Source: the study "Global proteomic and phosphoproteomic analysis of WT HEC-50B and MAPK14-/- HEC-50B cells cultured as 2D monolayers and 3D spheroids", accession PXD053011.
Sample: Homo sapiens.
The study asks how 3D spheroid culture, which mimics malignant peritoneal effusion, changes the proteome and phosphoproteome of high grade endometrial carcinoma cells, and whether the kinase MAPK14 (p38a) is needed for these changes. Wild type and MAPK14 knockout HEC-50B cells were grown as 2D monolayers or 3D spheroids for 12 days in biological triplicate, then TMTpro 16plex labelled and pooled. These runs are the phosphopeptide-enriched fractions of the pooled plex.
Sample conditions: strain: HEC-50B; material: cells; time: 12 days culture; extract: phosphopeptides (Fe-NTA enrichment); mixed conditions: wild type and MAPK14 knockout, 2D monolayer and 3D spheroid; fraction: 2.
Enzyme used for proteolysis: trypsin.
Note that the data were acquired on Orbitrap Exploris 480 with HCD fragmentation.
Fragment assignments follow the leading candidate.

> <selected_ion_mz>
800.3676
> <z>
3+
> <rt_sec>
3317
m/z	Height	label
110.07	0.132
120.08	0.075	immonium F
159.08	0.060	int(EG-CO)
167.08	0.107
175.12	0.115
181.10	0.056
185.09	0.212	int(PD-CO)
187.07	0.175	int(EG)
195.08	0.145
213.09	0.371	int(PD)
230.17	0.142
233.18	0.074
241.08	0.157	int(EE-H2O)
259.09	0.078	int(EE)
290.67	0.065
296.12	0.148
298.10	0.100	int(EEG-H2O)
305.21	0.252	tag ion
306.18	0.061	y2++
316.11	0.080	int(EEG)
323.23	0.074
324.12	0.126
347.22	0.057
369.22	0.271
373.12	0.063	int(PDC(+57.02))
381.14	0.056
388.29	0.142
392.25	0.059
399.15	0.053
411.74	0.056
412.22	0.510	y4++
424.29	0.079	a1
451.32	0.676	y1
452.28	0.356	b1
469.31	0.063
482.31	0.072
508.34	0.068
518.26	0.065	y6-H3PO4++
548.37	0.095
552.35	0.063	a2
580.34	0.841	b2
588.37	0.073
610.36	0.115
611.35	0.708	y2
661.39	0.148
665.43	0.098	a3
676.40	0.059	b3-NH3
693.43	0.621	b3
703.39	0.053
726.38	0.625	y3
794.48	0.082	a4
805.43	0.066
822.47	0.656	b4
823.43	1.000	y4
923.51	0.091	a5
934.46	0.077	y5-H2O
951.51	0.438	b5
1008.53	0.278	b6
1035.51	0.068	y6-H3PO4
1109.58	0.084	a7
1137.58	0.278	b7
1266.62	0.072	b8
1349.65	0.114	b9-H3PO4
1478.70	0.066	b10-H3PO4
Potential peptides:
#1 (+304.21)-FQLEEGEET(+79.97)EPDC(+57.02)K(+304.21) | 0.99
Mods: a TMTpro tag on the N-terminus, phosphorylation on T9, carbamidomethylation on C13 and a TMTpro tag on K14 | Calculated mass: 2398.0897 Da | Cleavages seen: 12 of 13 | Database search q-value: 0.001 | Source protein: Coilin (COIL, P38432) | Protein positions: 114-127 | Measured neutral mass: 2398.081 Da